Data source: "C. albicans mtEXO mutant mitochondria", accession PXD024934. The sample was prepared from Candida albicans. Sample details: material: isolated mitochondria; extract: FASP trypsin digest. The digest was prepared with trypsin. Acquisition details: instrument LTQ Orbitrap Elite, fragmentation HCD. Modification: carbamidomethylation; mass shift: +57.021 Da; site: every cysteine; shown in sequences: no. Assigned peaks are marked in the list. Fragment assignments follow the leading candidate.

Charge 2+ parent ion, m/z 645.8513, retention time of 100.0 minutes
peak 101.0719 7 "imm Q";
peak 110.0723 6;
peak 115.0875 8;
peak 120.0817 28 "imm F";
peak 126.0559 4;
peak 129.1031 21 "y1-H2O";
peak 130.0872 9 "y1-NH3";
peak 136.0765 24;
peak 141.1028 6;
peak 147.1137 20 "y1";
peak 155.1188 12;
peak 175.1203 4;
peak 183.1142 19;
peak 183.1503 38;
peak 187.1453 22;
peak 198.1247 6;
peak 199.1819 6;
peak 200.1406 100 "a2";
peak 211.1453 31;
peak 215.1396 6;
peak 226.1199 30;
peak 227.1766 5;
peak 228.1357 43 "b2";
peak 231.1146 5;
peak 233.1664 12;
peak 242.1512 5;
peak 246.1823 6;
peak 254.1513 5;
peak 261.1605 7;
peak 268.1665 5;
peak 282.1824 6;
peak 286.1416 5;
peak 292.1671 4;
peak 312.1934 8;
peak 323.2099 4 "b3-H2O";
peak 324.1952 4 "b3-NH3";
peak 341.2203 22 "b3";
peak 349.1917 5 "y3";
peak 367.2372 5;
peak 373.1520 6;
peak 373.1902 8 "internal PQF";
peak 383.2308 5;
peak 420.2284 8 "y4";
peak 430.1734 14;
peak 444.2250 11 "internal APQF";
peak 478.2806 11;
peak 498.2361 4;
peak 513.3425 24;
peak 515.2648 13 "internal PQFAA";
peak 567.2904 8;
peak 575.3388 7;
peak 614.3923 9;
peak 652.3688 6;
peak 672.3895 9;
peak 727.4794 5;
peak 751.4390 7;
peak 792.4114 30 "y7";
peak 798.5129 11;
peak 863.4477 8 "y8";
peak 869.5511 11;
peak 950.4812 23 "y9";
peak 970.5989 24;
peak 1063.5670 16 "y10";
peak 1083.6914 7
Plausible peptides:
1. NLLSAPQFAAMK 99%
PTMs: none; Bond coverage: 7 of 11; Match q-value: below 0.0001; Protein's organism: Candida albicans; Measured neutral mass: 1289.688 Da; Order not fixed by the main ion series: N1-L2, P6-F8, A10-M11